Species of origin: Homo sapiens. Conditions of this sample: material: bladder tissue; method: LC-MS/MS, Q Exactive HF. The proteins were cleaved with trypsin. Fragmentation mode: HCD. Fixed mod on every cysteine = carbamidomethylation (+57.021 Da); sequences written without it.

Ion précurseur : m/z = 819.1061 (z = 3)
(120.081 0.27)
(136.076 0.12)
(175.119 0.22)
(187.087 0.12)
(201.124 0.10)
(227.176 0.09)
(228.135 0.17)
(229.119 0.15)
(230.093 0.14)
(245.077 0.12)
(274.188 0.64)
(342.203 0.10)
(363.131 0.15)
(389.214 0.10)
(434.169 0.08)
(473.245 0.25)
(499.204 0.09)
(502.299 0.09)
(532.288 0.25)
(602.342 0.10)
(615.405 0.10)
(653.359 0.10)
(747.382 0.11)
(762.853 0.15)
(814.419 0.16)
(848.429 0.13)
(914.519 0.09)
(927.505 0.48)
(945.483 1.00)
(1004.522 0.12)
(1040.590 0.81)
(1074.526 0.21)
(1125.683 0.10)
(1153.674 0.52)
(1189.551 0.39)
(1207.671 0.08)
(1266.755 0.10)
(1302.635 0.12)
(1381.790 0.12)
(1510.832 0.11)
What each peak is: [(120.081, "Imm-F"), (175.119, "y1"), (201.124, "internal-DL-CO"), (227.176, "internal-LL"), (228.135, "b2"), (229.119, "internal-DL"), (245.077, "internal-DE"), (274.188, "y2"), (342.203, "internal-DLL"), (389.214, "y3"), (473.245, "y8^2"), (502.299, "y4"), (602.342, "b5"), (747.382, "y6"), (814.419, "b7"), (848.429, "y7"), (927.505, "b8"), (945.483, "y8"), (1040.590, "b9"), (1074.526, "y9"), (1125.683, "a10"), (1153.674, "b10"), (1189.551, "y10"), (1266.755, "b11"), (1302.635, "y11"), (1381.790, "b12"), (1510.832, "b13")]
Putative peptide: (carb)-ALFARPDLLLLDEPTNMLDVR
Conf.: 0.99
Close rivals: n/a
Mods: carbamylation on the N-terminus; Molecular formula: C109H179N29O33S; Precursor mass error: +1.0 ppm; Observed mass: 2454.296 Da; Residues whose order the peaks leave open: A1-L2, F3-R5, P6-D7, N16-M17